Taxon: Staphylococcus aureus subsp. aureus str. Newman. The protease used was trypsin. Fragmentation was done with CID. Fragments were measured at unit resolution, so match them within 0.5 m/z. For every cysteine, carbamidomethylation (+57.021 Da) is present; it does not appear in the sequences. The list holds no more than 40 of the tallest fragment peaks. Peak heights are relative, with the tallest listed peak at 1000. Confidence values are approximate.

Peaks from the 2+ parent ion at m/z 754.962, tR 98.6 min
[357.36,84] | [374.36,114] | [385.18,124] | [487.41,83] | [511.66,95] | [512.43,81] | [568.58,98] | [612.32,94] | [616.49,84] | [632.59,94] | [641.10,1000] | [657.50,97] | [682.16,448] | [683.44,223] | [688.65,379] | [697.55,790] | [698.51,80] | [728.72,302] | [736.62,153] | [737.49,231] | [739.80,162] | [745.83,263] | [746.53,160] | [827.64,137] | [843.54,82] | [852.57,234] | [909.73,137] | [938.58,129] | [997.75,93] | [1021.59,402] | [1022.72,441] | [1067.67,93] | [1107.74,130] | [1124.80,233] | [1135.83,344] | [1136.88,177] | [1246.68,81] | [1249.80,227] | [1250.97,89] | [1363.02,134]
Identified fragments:
* 374.36 = y3
* 487.41 = y4
* 657.50 = y6
* 827.64 = y8
* 1124.80 = y11
* 641.10 = y12++
* 385.18 = b3
* 852.57 = b8
* 909.73 = b9
* 1022.72 = b10
* 1135.83 = b11
* 568.58 = b11++
* 1249.80 = b12
* 1363.02 = b13
* 682.16 = b13++
* 1107.74 = y11-NH3
* 357.36 = a3 or y3-NH3
* 1136.88 = b11 M+1
* 1250.97 = b12 M+1
Leading candidate: IDRPSIGIGLINLK 99%
Mods: none
Elemental formula: C68H121N19O19
Intensity explained: 52%
Bonds covered: 9 of 13
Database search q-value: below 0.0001
Taxon: Staphylococcus aureus
Order taken from the database: I1-D2, P4-I6, G7-I8